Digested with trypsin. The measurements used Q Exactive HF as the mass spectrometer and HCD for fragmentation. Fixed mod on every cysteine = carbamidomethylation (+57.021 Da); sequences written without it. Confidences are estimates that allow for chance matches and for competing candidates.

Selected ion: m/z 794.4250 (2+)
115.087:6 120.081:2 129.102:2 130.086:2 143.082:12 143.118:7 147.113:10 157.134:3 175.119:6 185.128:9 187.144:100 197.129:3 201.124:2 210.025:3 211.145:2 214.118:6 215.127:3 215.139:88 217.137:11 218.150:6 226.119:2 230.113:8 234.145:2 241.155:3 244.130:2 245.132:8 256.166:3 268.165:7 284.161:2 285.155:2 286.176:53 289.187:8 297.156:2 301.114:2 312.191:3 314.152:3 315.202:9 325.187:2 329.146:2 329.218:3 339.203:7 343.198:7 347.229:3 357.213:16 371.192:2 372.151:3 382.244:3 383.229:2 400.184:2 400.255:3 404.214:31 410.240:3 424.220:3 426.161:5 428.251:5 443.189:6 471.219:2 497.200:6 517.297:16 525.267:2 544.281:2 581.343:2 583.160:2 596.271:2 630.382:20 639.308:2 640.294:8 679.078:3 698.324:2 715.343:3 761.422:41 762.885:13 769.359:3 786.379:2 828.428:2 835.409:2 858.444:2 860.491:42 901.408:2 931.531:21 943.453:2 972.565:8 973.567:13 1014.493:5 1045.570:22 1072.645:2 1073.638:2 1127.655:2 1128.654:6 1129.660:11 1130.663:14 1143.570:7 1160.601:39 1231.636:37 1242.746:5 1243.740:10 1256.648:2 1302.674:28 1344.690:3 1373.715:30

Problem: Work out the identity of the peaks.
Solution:
y1 +K: 147.113
y2 +A: 218.150
y3 +A: 289.187
y4 +D: 404.214
y5 +I: 517.297
y6 +L: 630.382
y7 +M: 761.422
y8 +V: 860.491
y9 +A: 931.531
y10 +N: 1045.570
y11 +D: 1160.601
y12 +A: 1231.636
y13 +A: 1302.674
y14 +A: 1373.715
b2 +TL: 215.139
b3 +A: 286.176
b4 +A: 357.213
b5 +A: 428.251
y1-H2O: 129.102
y1-NH3: 130.086
y2-NH3: 201.124
y11-NH3: 1143.570
b2-H2O: 197.129
b3-H2O: 268.165
b4-H2O: 339.203
b5-H2O: 410.240
b6-H2O: 525.267
b7-H2O: 639.308
b7-NH3: 640.294
a2: 187.144
a4: 329.218
a5: 400.255
internal-AA-CO: 115.087
internal-AA: 143.082
internal-LA-CO: 157.134
internal-LA: 185.128
internal-AAA: 214.118
internal-ML-CO: 217.137
internal-ML: 245.132
internal-LAA: 256.166
internal-NAV: 285.155
internal-ADN: 301.114
internal-AAAD: 329.146
internal-IDAA: 371.192
internal-AADN: 372.151
internal-DNAV: 400.184

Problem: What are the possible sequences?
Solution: TLAAADNAVMLIDAAK
How sure: 99%

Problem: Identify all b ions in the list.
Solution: b2, b3, b4 and b5.

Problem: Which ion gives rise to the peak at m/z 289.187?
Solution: The ion observed at m/z 289.187 is y3. It represents the last 3 residues (AAK), charge 1+.